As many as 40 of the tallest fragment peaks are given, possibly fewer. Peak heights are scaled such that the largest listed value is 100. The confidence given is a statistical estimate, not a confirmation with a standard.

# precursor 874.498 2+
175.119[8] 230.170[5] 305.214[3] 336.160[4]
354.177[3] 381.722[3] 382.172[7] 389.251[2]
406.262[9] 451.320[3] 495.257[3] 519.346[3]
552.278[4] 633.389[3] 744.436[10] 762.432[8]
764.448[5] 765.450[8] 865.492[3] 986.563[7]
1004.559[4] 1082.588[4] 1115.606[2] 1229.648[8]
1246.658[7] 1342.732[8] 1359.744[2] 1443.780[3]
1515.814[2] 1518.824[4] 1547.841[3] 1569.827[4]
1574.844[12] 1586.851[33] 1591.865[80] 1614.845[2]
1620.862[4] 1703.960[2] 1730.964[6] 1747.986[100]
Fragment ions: y1 175.12, intact tag 305.21, y3 389.25, b1 406.26, b2 519.35, b3 633.39, y6 744.44, b4 762.43, precursor-H2O++ 865.49, y8 986.56, b6 1004.56, y9 1115.61, y10 1229.65, b8 1246.66, y11 1342.73, b9 1359.74, precursor 1747.99
Likeliest peptide: [+304.2071]-TINEIENQILTR, very strong
Elemental formula: C69[13C]7H131N19[15N]2O25
Calculated monoisotopic mass: 1746.9801 Da
Share of listed intensity explained: 48%
Cleavages seen: 8 of 11
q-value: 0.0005
Taxon: Python bivittatus
Residues the ladder does not order: I5-E6, N7-Q8, L10-T11

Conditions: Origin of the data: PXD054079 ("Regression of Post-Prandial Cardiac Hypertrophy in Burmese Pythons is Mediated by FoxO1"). organism=Python bivittatus. Sample conditions: material: heart ventricle tissue; mixed: pooled feeding timepoints (TMT multiplex). For digestion, trypsin was used. The measurements were made on Q Exactive HF-X. Note that fragments of known charge are reported as if singly charged.